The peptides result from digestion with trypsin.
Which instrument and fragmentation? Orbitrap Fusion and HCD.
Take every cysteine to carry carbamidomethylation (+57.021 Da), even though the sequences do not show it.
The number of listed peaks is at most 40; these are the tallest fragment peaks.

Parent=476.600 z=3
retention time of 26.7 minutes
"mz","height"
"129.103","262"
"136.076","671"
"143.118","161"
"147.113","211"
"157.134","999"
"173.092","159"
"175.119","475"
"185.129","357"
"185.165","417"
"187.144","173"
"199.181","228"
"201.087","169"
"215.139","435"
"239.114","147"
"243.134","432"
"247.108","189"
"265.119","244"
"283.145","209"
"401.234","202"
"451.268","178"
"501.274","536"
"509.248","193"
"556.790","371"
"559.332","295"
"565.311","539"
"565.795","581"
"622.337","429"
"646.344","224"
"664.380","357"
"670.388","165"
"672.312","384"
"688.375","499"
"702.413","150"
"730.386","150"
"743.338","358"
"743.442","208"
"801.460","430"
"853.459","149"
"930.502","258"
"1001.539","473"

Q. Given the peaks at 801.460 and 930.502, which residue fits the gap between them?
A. The spacing comes out at 129.042. That corresponds to glutamate (E), residue mass 129.043.

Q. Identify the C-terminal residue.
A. Arginine [R].

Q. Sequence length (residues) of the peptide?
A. It contains 12 residues.

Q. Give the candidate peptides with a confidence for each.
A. ALIEAELEQQKR, probability 0.99

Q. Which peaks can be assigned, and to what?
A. a2 at 157.134, y9++ at 565.795, y8++ at 501.274, y5 at 688.375, y1 at 175.119, y8 at 1001.539, internal IE-CO at 215.139, internal IE at 243.134, y6 at 801.460, y10++ at 622.337, y9-H2O++ at 556.790, b2 at 185.129, y4 at 559.332, y7 at 930.502, y6++ at 401.234, internal EA at 201.087, internal EA-CO at 173.092

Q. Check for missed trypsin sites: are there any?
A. Missed sites: 1, after K11.

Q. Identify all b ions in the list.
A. b2.

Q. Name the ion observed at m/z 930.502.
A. At m/z 930.502 the ion is y7, which denotes the last 7 residues (ELEQQKR), charge 1+.